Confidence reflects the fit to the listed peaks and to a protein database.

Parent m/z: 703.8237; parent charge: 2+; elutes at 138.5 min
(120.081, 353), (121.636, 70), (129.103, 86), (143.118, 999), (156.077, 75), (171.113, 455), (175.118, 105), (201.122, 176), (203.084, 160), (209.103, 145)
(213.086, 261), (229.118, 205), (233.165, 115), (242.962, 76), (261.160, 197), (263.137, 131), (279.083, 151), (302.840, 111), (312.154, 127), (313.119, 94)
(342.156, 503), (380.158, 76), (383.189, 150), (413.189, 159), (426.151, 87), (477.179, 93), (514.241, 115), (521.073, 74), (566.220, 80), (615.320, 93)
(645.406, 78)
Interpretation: AVETVDFMTAHW
Probability correct: 0.75
Precursor neutral mass: 1405.633 Da
Labelled peaks:
(120.081, 353) [F immonium], (121.636, 70) [n/a], (129.103, 86) [n/a], (143.118, 999) [a2], (156.077, 75) [n/a], (171.113, 455) [b2], (175.118, 105) [n/a], (201.122, 176) [int(TV)], (203.084, 160) [n/a], (209.103, 145) [int(AH)]
(213.086, 261) [n/a], (229.118, 205) [int(VE)], (233.165, 115) [n/a], (242.962, 76) [n/a], (261.160, 197) [n/a], (263.137, 131) [n/a], (279.083, 151) [n/a], (302.840, 111) [n/a], (312.154, 127) [n/a], (313.119, 94) [n/a]
(342.156, 503) [y2], (380.158, 76) [n/a], (383.189, 150) [b4-H2O], (413.189, 159) [y3], (426.151, 87) [n/a], (477.179, 93) [n/a], (514.241, 115) [y4], (521.073, 74) [n/a], (566.220, 80) [n/a], (615.320, 93) [n/a]
(645.406, 78) [n/a]

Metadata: The study covers Candida albicans and Proteus mirabilis HI4320. Digestion protease: trypsin. Analysis was carried out on Q Exactive HF.